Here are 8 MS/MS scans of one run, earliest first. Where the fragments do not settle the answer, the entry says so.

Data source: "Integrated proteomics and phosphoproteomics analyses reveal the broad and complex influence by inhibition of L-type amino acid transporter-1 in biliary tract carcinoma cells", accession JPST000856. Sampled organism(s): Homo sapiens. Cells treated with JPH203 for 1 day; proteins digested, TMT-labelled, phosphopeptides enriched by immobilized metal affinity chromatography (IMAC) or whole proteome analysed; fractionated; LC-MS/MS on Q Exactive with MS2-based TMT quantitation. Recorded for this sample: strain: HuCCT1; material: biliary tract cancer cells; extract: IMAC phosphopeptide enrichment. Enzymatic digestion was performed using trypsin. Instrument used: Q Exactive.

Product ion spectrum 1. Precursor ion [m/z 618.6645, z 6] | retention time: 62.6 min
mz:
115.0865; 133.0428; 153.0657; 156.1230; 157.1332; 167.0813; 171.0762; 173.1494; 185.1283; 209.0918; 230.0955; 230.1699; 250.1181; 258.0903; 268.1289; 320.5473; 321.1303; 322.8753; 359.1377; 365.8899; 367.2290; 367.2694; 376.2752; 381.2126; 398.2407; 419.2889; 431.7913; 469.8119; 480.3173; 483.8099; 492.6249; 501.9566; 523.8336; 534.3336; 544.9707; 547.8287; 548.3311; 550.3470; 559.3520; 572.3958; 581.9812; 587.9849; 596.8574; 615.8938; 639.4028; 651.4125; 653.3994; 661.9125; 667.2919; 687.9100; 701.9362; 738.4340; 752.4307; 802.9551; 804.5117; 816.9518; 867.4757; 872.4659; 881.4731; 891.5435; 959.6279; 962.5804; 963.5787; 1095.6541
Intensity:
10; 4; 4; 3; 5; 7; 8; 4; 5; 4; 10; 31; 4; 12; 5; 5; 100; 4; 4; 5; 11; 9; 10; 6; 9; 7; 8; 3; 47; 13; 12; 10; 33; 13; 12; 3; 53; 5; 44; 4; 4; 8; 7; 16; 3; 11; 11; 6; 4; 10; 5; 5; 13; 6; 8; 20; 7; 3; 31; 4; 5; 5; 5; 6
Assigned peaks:
- 376.2752: y1 +K[TMT6plex]
- 367.2694: y2++ +K[TMT6plex]
- 431.7913: y3++ +E
- 959.6279: y4 +P
- 320.5473: y4+++
- 523.8336: y5++ +S
- 559.3520: y6++ +A
- 615.8938: y7++ +I
- 651.4125: y8++ +A
- 701.9362: y9++ +T
- 367.2290: b1 +[TMT6plex]-H
- 480.3173: b2 +I
- 419.2889: b3++ +K[TMT6plex]
- 483.8099: b4++ +E
- 322.8753: b4+++
- 1095.6541: b5 +E
- 548.3311: b5++
- 365.8899: b5+++
- 596.8574: b6++ +P
- 398.2407: b6+++
- 653.3994: b7++ +L
- 550.3470: y6-H2O++
- 867.4757: y12-NH3++
- 687.9100: b8-H3PO4++
- 752.4307: b9-H3PO4++
- 816.9518: b10-H3PO4++
- 881.4731: b11-H3PO4++
- 157.1332: int AI-CO
- 185.1283: int AI
- 230.0955: int PC[Carbamidomethyl]-CO
- 258.0903: int PC[Carbamidomethyl]
- 359.1377: int PC[Carbamidomethyl]T
- 133.0428: immonium C(cam)
- 230.1699: tag ion
Proposed sequence: [TMT6plex]-HIK[TMT6plex]EEPLS[Phospho]EEEPC[Carbamidomethyl]TSTAIASPEK[TMT6plex]K[TMT6plex] [99%]
Chemical formula: C147[13C]16H269N34[15N]4O54PS | Species: Homo sapiens

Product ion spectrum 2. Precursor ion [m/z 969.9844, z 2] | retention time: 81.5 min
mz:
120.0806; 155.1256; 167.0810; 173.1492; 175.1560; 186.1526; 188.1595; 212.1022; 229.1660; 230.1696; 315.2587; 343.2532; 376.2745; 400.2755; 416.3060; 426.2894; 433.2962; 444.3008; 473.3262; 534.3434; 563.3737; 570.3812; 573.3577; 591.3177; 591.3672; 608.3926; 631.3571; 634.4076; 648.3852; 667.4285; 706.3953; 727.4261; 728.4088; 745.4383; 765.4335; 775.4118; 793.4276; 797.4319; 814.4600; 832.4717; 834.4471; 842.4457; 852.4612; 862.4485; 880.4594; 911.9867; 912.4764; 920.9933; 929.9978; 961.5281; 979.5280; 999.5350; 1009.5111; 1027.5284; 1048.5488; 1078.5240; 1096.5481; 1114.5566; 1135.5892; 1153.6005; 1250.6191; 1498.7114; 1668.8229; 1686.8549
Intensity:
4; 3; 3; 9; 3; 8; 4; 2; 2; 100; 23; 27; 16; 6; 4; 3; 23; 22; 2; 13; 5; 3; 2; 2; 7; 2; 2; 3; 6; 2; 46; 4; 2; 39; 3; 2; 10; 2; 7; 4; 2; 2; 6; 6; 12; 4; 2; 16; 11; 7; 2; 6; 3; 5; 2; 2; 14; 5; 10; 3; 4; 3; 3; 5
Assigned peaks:
- 376.2745: y1 +K[TMT6plex]
- 433.2962: y2 +G
- 534.3434: y3 +T
- 648.3852: y4 +N
- 745.4383: y5 +P
- 343.2532: b1 +[TMT6plex]-L
- 444.3008: b2 +T
- 591.3672: b3 +F
- 706.3953: b4 +D
- 793.4276: b5 +S
- 880.4594: b6 +S
- 1027.5284: b7 +F
- 631.3571: y4-NH3
- 727.4261: y5-H2O
- 728.4088: y5-NH3
- 814.4600: y6-H3PO4
- 961.5281: y7-H3PO4
- 1135.5892: y9-H3PO4
- 1250.6191: y10-H3PO4
- 426.2894: b2-H2O
- 573.3577: b3-H2O
- 775.4118: b5-H2O
- 862.4485: b6-H2O
- 1009.5111: b7-H2O
- 1096.5481: b8-H3PO4
- 315.2587: a1
- 416.3060: a2
- 563.3737: a3
- 765.4335: a5
- 852.4612: a6
- 999.5350: a7
- 920.9933: precursor-H3PO4++
- 212.1022: int PN
- 120.0806: immonium F
- 230.1696: tag ion
Proposed sequence: [TMT6plex]-LTFDSSFS[Phospho]PNTGK[TMT6plex] [99%]
Chemical formula: C78[13C]8H134N17[15N]2O29P | Species: Homo sapiens

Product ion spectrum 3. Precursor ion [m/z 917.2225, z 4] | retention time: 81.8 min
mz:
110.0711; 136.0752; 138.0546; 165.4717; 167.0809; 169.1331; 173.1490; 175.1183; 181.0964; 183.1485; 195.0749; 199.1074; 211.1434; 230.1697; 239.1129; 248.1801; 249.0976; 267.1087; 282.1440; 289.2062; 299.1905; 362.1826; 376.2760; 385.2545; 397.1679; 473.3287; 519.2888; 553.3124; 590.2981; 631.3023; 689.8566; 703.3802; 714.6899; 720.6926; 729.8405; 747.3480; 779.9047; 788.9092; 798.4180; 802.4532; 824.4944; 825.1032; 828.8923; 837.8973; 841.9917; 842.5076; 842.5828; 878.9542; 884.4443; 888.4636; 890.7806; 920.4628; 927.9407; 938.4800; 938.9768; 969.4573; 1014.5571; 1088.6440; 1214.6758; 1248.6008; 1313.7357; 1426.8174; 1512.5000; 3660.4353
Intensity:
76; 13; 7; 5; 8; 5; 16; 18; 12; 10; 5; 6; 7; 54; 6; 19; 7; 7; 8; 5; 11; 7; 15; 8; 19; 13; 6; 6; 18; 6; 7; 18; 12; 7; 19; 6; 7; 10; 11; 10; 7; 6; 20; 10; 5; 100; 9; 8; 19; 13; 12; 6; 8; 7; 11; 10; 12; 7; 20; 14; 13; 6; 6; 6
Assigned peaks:
- 175.1183: y1 +R
- 519.2888: y5
- 842.5076: y8 +PLL
- 1014.5571: y10 +GD
- 1214.6758: y12 +TV
- 1313.7357: y13 +V
- 1426.8174: y14 +I
- 397.1679: b1 +[TMT6plex]-S[Phospho]
- 631.3023: b9++
- 837.8973: b14++
- 747.3480: b19+++
- 824.4944: y8-H2O
- 689.8566: b12-H3PO4++
- 729.8405: b12-H2O++
- 788.9092: b14-H3PO4++
- 828.8923: b14-H2O++
- 927.9407: b16-H2O++
- 938.4800: b17-H3PO4++
- 181.0964: int PT-H2O
- 183.1485: int PL-CO
- 199.1074: int PT
- 211.1434: int PL
- 239.1129: int TH
- 249.0976: int HE-H2O
- 267.1087: int HE
- 110.0711: immonium H
- 230.1697: tag ion
- 938.9768: b17-H3PO4++ isotope
Proposed sequence: [TMT6plex]-S[Phospho]PGC[Carbamidomethyl]RPLPSAGSPTPTTHEIVTVGDPLLSSGLR [90%]
Chemical formula: C152[13C]4H259N43[15N]O53PS | Species: Homo sapiens

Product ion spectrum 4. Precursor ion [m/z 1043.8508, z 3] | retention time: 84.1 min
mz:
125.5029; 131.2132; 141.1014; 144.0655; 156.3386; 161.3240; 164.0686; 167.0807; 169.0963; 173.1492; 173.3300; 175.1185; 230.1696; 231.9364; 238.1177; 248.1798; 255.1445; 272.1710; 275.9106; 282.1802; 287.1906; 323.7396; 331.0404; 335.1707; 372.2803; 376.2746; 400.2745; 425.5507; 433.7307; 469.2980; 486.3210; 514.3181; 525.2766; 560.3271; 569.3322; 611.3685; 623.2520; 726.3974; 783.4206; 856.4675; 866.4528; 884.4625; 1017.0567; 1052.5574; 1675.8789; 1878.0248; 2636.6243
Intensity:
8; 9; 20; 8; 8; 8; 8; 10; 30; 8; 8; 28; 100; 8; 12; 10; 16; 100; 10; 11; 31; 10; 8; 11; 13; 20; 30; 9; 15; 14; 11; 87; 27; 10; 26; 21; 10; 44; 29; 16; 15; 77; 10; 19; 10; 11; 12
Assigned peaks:
- 175.1185: y1 +R
- 272.1710: y2 +P
- 623.2520: y5 +PSS[Phospho]
- 287.1906: b1 +[TMT6plex]-G
- 400.2745: b2 +L
- 514.3181: b3 +N
- 611.3685: b4 +P
- 726.3974: b5 +D
- 783.4206: b6 +G
- 884.4625: b7 +T
- 1052.5574: b9 +PA
- 255.1445: y2-NH3
- 525.2766: y5-H3PO4
- 569.3322: y9-H3PO4++
- 866.4528: b7-H2O
- 372.2803: a2
- 486.3210: a3
- 856.4675: a7
- 141.1014: int PA-CO
- 169.0963: int PA
- 282.1802: int PAL
- 230.1696: tag ion
Proposed sequence: [TMT6plex]-GLNPDGTPALSTLGGFS[Phospho]PASK[TMT6plex]PSS[Phospho]PR [50%]; else [TMT6plex]-GLNPDGTPALS[Phospho]TLGGFSPASK[TMT6plex]PSS[Phospho]PR [20%]; else [TMT6plex]-GLNPDGTPALST[Phospho]LGGFSPASK[TMT6plex]PSS[Phospho]PR [10%]
Species: Homo sapiens

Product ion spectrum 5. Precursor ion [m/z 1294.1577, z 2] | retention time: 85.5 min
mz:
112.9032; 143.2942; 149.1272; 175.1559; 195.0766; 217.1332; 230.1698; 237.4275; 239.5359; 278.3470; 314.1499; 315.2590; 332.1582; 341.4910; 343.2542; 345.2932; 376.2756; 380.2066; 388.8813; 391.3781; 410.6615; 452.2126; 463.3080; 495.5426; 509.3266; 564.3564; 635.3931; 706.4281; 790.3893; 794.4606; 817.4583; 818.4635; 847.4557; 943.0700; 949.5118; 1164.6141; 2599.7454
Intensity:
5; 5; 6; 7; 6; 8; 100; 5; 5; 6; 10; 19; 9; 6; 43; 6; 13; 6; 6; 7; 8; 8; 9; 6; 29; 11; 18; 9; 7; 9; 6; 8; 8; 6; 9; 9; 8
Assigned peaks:
- 376.2756: y1 +K[TMT6plex]
- 463.3080: y2 +S
- 564.3564: y3 +T
- 635.3931: y4 +A
- 706.4281: y5 +A
- 949.5118: y7 +DQ
- 1164.6141: y9 +SQ
- 343.2542: b1 +[TMT6plex]-L
- 817.4583: y6-NH3
- 509.3266: b3-H3PO4
- 794.4606: b6-H3PO4
- 315.2590: a1
- 314.1499: int SPF-H2O
- 332.1582: int SPF
- 230.1698: tag ion
Proposed sequence: [TMT6plex]-LPS[Phospho]PTSPFSSLSQDQAATSK[TMT6plex] [80%]; else [TMT6plex]-LPSPTS[Phospho]PFSSLSQDQAATSK[TMT6plex] [15%]
Species: Homo sapiens

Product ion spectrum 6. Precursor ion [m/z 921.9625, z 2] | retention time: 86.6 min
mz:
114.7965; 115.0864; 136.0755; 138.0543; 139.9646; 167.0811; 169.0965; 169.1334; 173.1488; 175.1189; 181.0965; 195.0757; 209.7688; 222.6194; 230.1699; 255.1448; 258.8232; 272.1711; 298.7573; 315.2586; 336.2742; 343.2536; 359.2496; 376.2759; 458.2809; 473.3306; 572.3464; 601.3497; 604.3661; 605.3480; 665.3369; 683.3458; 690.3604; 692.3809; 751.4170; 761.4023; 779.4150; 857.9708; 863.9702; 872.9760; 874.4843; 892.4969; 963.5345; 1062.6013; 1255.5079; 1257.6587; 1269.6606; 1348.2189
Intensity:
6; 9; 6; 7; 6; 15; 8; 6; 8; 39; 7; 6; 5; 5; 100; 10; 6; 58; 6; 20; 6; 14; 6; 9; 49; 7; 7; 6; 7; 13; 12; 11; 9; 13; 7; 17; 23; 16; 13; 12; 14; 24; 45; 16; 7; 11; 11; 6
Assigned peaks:
- 175.1189: y1 +R
- 272.1711: y2 +P
- 343.2536: b1 +[TMT6plex]-I
- 458.2809: b2 +D
- 605.3480: b3 +F
- 692.3809: b4 +S
- 779.4150: b5 +S
- 892.4969: b6 +I
- 963.5345: b7 +A
- 1062.6013: b8 +V
- 255.1448: y2-NH3
- 683.3458: y7-H3PO4
- 761.4023: b5-H2O
- 874.4843: b6-H2O
- 315.2586: a1
- 751.4170: a5
- 872.9760: precursor-H3PO4++
- 230.1699: tag ion
Proposed sequence: [TMT6plex]-IDFSSIAVPGTSS[Phospho]PR [85%]; else [TMT6plex]-IDFSSIAVPGTS[Phospho]SPR [10%]; else [TMT6plex]-IDFSSIAVPGT[Phospho]SSPR [5%]
Chemical formula: C75[13C]4H129N19[15N]O28P | Species: Homo sapiens

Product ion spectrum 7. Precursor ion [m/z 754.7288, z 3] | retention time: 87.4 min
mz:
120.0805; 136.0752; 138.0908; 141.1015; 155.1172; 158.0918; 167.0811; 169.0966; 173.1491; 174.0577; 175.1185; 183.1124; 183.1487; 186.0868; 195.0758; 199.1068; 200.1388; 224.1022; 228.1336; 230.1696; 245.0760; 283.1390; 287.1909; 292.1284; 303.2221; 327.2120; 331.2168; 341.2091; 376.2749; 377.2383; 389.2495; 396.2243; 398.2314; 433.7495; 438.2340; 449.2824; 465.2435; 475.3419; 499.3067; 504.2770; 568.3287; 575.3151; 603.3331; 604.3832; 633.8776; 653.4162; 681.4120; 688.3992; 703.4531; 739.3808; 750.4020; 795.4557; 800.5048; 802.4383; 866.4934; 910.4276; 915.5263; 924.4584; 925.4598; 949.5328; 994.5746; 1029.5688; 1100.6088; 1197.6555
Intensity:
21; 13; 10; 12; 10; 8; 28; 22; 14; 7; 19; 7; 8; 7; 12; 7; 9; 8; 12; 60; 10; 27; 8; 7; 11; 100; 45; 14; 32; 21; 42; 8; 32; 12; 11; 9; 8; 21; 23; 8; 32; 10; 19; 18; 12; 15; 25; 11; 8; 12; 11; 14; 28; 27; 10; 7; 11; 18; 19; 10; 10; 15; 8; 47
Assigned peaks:
- 175.1185: y1 +R
- 389.2495: y3 +LT
- 504.2770: y4 +D
- 575.3151: y5 +A
- 688.3992: y6 +L
- 802.4383: y7 +N
- 915.5263: y8 +I
- 1029.5688: y9 +N
- 1100.6088: y10 +A
- 1197.6555: y11 +P
- 331.2168: b1 +[TMT6plex]-T
- 499.3067: b3 +PA
- 158.0918: y1-NH3
- 568.3287: b4-H3PO4
- 681.4120: b5-H3PO4
- 795.4557: b6-H3PO4
- 866.4934: b7-H3PO4
- 303.2221: a1
- 283.1390: int PAN
- 396.2243: int PANI
- 230.1696: tag ion
Proposed sequence: [TMT6plex]-TPAS[Phospho]INATPANINLADLTR [99%]
Chemical formula: C91[13C]4H162N26[15N]O34P | Species: Homo sapiens

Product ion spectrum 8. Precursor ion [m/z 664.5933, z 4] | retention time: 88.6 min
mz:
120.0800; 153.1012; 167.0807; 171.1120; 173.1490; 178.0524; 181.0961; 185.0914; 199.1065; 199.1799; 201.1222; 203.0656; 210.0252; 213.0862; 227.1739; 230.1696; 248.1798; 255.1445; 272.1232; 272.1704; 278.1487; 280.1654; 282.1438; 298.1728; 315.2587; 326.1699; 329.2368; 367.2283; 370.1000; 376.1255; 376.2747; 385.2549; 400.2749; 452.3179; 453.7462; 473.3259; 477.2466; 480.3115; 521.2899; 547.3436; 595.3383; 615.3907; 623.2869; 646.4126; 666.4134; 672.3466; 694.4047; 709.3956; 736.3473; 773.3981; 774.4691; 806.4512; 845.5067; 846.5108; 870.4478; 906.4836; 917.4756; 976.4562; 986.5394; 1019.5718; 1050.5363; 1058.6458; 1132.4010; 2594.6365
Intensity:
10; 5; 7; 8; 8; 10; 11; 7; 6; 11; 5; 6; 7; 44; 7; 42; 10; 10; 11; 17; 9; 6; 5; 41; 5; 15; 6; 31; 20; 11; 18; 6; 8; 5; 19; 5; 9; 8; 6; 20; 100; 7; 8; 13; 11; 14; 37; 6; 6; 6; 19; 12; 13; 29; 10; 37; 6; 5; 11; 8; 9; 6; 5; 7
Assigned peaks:
- 272.1704: y2 +PR
- 385.2549: y3 +L
- 736.3473: y6 +GM[Oxidation]M[Oxidation]
- 367.2283: b1 +[TMT6plex]-H
- 480.3115: b2 +L
- 595.3383: b3 +D
- 298.1728: b3++
- 694.4047: b4 +V
- 906.4836: b6 +PD
- 453.7462: b6++
- 1019.5718: b7 +I
- 255.1445: y2-NH3
- 672.3466: y6-CH4SO
- 773.3981: y7-CH4SO
- 870.4478: y8-CH4SO
- 452.3179: a2
- 666.4134: a4
- 326.1699: int PDI
- 376.1255: int T[Phospho]PP
- 230.1696: tag ion
Proposed sequence: [TMT6plex]-HLDVPDIIIT[Phospho]PPTPTGM[Oxidation]M[Oxidation]LPR [60%]; else [TMT6plex]-HLDVPDIIITPPT[Phospho]PTGM[Oxidation]M[Oxidation]LPR [25%]; else [TMT6plex]-HLDVPDIIITPPTPT[Phospho]GM[Oxidation]M[Oxidation]LPR [10%]
Species: Homo sapiens